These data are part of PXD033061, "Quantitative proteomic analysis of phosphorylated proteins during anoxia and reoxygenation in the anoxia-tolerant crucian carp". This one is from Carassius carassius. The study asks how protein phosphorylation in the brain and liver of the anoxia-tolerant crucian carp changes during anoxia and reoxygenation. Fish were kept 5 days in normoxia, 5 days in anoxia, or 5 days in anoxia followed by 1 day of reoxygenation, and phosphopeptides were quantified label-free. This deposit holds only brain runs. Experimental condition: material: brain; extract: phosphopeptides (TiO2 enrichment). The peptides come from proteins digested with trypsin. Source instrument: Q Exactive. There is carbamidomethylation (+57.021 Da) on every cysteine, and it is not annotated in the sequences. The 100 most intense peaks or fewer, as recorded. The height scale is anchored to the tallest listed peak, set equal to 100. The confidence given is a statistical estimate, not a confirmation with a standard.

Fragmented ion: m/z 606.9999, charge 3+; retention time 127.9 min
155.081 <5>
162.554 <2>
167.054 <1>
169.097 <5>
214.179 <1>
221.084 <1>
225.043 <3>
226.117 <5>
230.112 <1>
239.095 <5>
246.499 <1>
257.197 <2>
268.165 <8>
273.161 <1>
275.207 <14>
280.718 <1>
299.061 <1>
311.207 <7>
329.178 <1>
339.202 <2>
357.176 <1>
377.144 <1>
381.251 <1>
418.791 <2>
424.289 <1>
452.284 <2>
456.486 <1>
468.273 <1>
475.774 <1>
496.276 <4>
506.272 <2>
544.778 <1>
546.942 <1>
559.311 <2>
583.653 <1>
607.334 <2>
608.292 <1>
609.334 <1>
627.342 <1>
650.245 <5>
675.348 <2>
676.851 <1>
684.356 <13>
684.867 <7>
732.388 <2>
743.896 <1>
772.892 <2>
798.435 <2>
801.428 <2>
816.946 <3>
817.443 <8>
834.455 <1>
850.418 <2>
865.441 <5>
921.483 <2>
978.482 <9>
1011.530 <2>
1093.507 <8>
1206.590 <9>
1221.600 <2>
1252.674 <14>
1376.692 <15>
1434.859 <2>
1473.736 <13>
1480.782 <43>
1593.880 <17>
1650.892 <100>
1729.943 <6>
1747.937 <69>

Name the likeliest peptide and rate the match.
- APGLLDQIGRFFGGDKK 99%

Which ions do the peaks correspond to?
1650.892 → y15
1747.937 → y16
1480.782 → y13
1593.880 → y14
275.207 → y2
1252.674 → y11
684.356 → y12++
268.165 → int. PGL
817.443 → y15-NH3++
311.207 → a4
1729.943 → y16-H2O
226.117 → b3
155.081 → int. PG
169.097 → b2
496.276 → int. PGLLD
816.946 → y15-H2O++
772.892 → b15++
339.202 → b4
257.197 → y2-H2O
732.388 → y13-NH3++
675.348 → y12-H2O++
452.284 → b5
1011.530 → y9
506.272 → y9++
424.289 → a5
381.251 → int. PGLL
377.144 → int. FGGD
357.176 → int. LDQ